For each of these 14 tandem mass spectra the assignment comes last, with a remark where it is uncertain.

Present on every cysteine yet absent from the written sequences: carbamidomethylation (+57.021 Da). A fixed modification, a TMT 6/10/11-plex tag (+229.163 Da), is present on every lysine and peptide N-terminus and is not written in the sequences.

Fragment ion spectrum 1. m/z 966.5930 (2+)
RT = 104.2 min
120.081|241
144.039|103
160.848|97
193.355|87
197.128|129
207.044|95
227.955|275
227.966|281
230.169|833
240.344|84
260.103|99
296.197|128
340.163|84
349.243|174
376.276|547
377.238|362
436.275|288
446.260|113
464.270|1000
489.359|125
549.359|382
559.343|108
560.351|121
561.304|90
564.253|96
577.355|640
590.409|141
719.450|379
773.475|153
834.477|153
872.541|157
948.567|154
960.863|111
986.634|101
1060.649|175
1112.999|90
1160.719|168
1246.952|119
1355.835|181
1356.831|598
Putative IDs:
  FSIPVVLLDETLK [99%]
PTMs: only the fixed ones
Elemental formula: C86[13C]8H156N16[15N]2O24
Share of listed intensity explained: 69%
Species: Drosophila melanogaster
Neutral mass: 1931.171 Da
Explained peaks:
b2+	464.270
cleaved tag	230.169
b3+	577.355
y1+	376.276
a3+	549.359
y4+	719.450
b1+	377.238
a2+	436.275
F immonium	120.081
y10+	1355.835
y7+	1060.649
a1+	349.243
b6+	872.541
b5+	773.475
y5+	834.477
y3+	590.409
int PV	197.128
int PVV	296.197
y2+	489.359
b2-H2O+	446.260
b3-H2O+	559.343

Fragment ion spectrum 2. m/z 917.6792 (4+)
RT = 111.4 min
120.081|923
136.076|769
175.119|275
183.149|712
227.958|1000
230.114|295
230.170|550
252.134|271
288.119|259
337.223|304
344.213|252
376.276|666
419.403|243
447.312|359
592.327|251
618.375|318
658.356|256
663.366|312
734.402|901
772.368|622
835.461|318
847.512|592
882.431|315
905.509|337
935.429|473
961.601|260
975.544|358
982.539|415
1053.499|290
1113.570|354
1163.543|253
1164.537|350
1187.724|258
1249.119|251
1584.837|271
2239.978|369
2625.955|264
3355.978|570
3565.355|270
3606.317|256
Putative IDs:
  NPTDDYLDGM(+15.99)M(+15.99)NEAPGPINFTMFLTLFGER [80%]
Neutral mass: 3666.688 Da
Explained peaks:
F immonium	120.081
Y immonium	136.076
b5+	772.368
cleaved tag	230.170
b6+	935.429
y8+	982.539
y9+	1113.570
b8+ M+1	1164.537
y7+	835.461
y1+	175.119
int PGP	252.134
b8+	1163.543
b1+	344.213

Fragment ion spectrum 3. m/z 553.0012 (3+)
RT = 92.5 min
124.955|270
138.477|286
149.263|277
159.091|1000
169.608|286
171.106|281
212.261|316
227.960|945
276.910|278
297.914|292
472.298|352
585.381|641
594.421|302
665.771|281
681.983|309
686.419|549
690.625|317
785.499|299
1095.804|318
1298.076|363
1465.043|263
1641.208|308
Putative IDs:
  EILISWPLTTVR [90%]
PTMs: only the fixed ones
Elemental formula: C75[13C]4H130N17[15N]O20
Share of listed intensity explained: 33%
Species: Drosophila melanogaster
Neutral mass: 1655.982 Da
Explained peaks:
W immonium	159.091
b3+	585.381
y6+	686.419
b2+	472.298
b5+	785.499

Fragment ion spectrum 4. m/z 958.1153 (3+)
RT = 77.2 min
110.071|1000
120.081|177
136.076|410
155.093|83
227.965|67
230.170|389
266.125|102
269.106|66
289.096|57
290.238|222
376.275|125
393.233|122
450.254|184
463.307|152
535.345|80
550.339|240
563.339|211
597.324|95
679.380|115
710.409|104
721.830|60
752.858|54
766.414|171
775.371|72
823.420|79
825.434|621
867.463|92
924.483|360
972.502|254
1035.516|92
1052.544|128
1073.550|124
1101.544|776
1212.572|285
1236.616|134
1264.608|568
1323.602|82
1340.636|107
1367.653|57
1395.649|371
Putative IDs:
  YGLFDFEYMHQCQGTSESSK [99%]
PTMs: only the fixed ones
Elemental formula: C121[13C]8H188N28[15N]2O40S2
Share of listed intensity explained: 91%
Species: Drosophila melanogaster
Neutral mass: 2871.324 Da
Explained peaks:
H immonium	110.071
b7+	1101.544
b5+	825.434
b8+	1264.608
Y immonium	136.076
cleaved tag	230.170
b9+	1395.649
y7+	924.483
y9+	1212.572
b6+	972.502
y3+	550.339
b3+	563.339
b2+	450.254
F immonium	120.081
y5+	766.414
y2+	463.307
a8+	1236.616
y8+	1052.544
y1+	376.275
a7+	1073.550
b1+	393.233
y4+	679.380
y10+	1340.636
b4+	710.409
int HQ	266.125
y8-NH3+	1035.516
y6+	867.463
y10-NH3+	1323.602
a3+	535.345
int MH	269.106
a9+	1367.653
int QC	289.096

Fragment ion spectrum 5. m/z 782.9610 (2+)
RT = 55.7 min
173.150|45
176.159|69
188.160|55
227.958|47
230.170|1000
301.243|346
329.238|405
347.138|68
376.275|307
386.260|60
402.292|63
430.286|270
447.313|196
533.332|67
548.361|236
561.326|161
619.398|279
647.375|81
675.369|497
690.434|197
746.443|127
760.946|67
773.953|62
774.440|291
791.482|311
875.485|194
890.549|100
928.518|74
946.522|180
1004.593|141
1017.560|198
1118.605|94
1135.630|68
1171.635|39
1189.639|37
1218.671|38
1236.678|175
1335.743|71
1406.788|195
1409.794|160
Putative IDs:
  VTMNVTAATAK [99%]
PTMs: only the fixed ones
Elemental formula: C62[13C]8H123N15[15N]2O20S
Share of listed intensity explained: 89%
Species: Drosophila melanogaster
Neutral mass: 1563.907 Da
Explained peaks:
cleaved tag	230.170
b4+	675.369
b1+	329.238
a1+	301.243
y6+	791.482
y1+	376.275
b5+	774.440
y4+	619.398
b2+	430.286
y3+	548.361
b8+	1017.560
y5+	690.434
y2+	447.313
b6+	875.485
b7+	946.522
y10+	1236.678
b3+	561.326
y8+	1004.593
a5+	746.443
y7+	890.549
b9+	1118.605
a4+	647.375
b7-H2O+	928.518
int TMN	347.138
y9+	1135.630
a3+	533.332
a2+	402.292
prec-H2O++	773.953
b10-H2O+	1171.635
y10-H2O+	1218.671
b10+	1189.639

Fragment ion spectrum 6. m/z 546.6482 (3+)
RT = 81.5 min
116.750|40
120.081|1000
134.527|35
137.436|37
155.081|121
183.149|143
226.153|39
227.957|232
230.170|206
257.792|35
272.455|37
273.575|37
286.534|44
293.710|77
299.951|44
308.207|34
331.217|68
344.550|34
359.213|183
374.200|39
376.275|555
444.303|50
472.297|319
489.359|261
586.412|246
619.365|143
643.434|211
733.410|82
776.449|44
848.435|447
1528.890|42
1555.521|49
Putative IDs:
  ELFNDFGPIK [99%]
PTMs: only the fixed ones
Elemental formula: C72[13C]8H122N14[15N]2O20
Share of listed intensity explained: 80%
Species: Drosophila melanogaster
Neutral mass: 1636.923 Da
Explained peaks:
F immonium	120.081
y1+	376.275
b5+	848.435
b2+	472.297
y2+	489.359
y3+	586.412
y4+	643.434
cleaved tag	230.170
b1+	359.213
b3+	619.365
int GP	155.081
b4+	733.410
y3++	293.710
a1+	331.217
a2+	444.303

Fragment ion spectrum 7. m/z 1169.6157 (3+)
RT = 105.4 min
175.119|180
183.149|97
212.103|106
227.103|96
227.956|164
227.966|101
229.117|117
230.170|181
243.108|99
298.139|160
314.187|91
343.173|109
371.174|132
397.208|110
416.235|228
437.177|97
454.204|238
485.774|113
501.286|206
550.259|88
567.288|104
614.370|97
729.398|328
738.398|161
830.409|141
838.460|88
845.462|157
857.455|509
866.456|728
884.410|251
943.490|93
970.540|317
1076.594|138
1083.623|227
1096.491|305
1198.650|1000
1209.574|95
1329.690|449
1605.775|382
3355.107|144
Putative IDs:
  GEPPQQPICILNIVLPEAVIPDSTTAFSDR [90%]
PTMs: only the fixed ones
Elemental formula: C153[13C]4H253N38[15N]O49S
Share of listed intensity explained: 37%
Species: Drosophila melanogaster
Neutral mass: 3505.825 Da
Explained peaks:
b6+	866.456
y15+	1605.775
y10+	1096.491
y8+	884.410
b2+	416.235
cleaved tag	230.170
y1+	175.119
b5+	738.398
int PEA	298.139
b8+	1076.594
int PIC	371.174
int PEAV	397.208
y11+	1209.574
a6+	838.460

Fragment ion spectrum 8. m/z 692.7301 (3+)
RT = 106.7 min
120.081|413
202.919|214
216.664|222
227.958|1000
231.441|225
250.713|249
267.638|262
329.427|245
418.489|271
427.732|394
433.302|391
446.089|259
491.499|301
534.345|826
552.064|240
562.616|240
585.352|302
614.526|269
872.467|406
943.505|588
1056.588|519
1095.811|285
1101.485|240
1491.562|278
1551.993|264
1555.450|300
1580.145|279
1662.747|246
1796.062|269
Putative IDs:
  NQIDTAALIEMLTGK [90%]
PTMs: only the fixed ones
Elemental formula: C85[13C]8H160N20[15N]2O28S
Share of listed intensity explained: 30%
Neutral mass: 2075.168 Da
Explained peaks:
y3+	534.345
b7+	943.505
b8+	1056.588
b6+	872.467
y2+	433.302
b3+	585.352

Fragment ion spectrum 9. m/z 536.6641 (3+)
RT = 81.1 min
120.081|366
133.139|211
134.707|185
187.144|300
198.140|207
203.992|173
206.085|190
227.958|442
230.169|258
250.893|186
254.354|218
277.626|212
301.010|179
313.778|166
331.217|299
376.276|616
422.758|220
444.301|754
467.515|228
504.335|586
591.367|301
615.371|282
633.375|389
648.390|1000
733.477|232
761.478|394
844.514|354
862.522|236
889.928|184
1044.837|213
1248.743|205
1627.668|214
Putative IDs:
  TIFGLTLEQK [99%]
PTMs: only the fixed ones
Elemental formula: C69[13C]8H128N14[15N]2O20
Share of listed intensity explained: 61%
Neutral mass: 1606.970 Da
Explained peaks:
b4+	648.390
b2+	444.301
y1+	376.276
y2+	504.335
b5+	761.478
y3+	633.375
F immonium	120.081
b6-H2O+	844.514
b3+	591.367
b1+	331.217
y3-H2O+	615.371
cleaved tag	230.169
b6+	862.522
a5+	733.477

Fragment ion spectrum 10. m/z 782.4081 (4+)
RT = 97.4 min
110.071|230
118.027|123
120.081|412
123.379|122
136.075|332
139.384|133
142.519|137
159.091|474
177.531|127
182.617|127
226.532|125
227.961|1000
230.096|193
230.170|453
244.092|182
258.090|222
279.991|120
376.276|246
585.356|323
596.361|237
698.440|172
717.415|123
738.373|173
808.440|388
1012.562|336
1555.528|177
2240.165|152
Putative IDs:
  VQQLAQDYNWIIFPCVNPDGYK [90%]
PTMs: only the fixed ones
Elemental formula: C139[13C]8H218N32[15N]2O39S
Share of listed intensity explained: 58%
Neutral mass: 3125.603 Da
Explained peaks:
W immonium	159.091
cleaved tag	230.170
F immonium	120.081
y5+	808.440
b7+	1012.562
Y immonium	136.075
b3+	585.356
y1+	376.276
y3+	596.361
int PC	258.090
int PC-CO	230.096
int QD	244.092
b4+	698.440

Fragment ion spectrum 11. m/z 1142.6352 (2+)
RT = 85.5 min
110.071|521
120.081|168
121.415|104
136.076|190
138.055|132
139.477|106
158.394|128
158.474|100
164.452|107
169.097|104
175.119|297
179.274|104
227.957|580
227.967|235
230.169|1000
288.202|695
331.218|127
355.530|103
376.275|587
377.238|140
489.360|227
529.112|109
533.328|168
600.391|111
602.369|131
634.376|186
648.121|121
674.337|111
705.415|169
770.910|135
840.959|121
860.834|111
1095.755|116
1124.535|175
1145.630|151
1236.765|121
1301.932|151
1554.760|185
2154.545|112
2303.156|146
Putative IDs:
  FGVTASYLANADDLQIK [99%]
PTMs: only the fixed ones
Elemental formula: C98[13C]8H168N22[15N]2O31
Share of listed intensity explained: 39%
Species: Drosophila melanogaster
Neutral mass: 2283.256 Da
Explained peaks:
cleaved tag	230.169
y1+	376.275
y2+	489.360
Y immonium	136.076
b4+	634.376
b13+	1554.760
b5+	705.415
b3+	533.328
F immonium	120.081
y8+	1145.630
b1+	377.238
y3-NH3+	600.391

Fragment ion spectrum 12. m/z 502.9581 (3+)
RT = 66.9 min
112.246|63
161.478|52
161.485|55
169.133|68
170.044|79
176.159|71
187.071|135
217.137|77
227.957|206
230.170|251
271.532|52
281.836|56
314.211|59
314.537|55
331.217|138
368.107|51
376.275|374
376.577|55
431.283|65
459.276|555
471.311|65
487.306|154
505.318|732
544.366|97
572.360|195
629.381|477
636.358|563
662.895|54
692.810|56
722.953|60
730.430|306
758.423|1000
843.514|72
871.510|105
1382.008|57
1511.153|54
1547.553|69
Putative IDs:
  TQLGELMEK [99%]
PTMs: only the fixed ones
Elemental formula: C60[13C]8H117N13[15N]2O20S
Share of listed intensity explained: 79%
Species: Drosophila melanogaster
Neutral mass: 1505.852 Da
Explained peaks:
b5+	758.423
y2+	505.318
y3+	636.358
b2+	459.276
b4+	629.381
y1+	376.275
a5+	730.430
cleaved tag	230.170
b3+	572.360
y2-H2O+	487.306
b1+	331.217
int GE	187.071
b6+	871.510
a3+	544.366
a6+	843.514
a2+	431.283

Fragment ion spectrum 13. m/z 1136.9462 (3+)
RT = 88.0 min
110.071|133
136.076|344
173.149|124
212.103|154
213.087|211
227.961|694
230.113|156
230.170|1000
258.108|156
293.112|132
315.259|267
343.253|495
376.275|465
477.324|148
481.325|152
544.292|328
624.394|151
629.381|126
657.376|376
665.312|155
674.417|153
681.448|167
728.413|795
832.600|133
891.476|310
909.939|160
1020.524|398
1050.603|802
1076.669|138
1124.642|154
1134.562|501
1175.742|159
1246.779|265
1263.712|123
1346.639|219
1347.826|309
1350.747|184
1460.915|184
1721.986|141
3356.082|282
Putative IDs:
  GEQIAYENPDITQEMLTAVDEVKK [99%]
PTMs: only the fixed ones
Elemental formula: C141[13C]12H249N32[15N]3O49S
Share of listed intensity explained: 63%
Neutral mass: 3407.817 Da
Explained peaks:
cleaved tag	230.170
b5+	728.413
b8+	1134.562
y1+	376.275
b7+	1020.524
b4+	657.376
Y immonium	136.076
b3+	544.292
b6+	891.476
y8+	1347.826
y7+	1246.779
b10+	1346.639
int PD	213.087
y9+	1460.915
y6+	1175.742
int TQ	230.113
int EQ	258.108
int NP	212.103
y8++	674.417
y4++	481.325
y5+	1076.669
y3+	832.600
int YE	293.112
a4+	629.381

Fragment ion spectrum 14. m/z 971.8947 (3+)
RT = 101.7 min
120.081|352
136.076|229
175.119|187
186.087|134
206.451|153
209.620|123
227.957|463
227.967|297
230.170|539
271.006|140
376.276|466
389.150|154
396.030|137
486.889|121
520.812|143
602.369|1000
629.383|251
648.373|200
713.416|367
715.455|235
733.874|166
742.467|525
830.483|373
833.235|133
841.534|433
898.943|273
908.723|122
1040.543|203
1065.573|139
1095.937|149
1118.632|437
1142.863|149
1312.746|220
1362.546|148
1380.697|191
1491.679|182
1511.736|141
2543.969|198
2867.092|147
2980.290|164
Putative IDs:
  TGQLIVGGTAGQIVIADFIDLPEK [90%]
PTMs: only the fixed ones
Elemental formula: C127[13C]8H223N29[15N]2O39
Share of listed intensity explained: 43%
Species: Drosophila melanogaster
Neutral mass: 2912.662 Da
Explained peaks:
y3+	602.369
cleaved tag	230.170
b5+	742.467
y1+	376.276
b6+	841.534
y5+	830.483
F immonium	120.081
b4+	629.383
y4+	715.455
b12+	1312.746

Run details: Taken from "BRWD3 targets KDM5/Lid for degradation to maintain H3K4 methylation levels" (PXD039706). Origin (species): Drosophila melanogaster. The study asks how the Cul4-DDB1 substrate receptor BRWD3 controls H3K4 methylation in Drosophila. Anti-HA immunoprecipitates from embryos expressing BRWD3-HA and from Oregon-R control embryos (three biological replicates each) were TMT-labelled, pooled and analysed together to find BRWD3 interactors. Conditions of this sample: material: embryos; time: 18-24 h after egg laying; extract: anti-HA immunoprecipitation; mixed conditions: BRWD3-HA IP and Oregon-R control IP, 3 replicates each. Enzyme used for proteolysis: trypsin. Spectra were acquired by HCD fragmentation; the instrument was Orbitrap Fusion.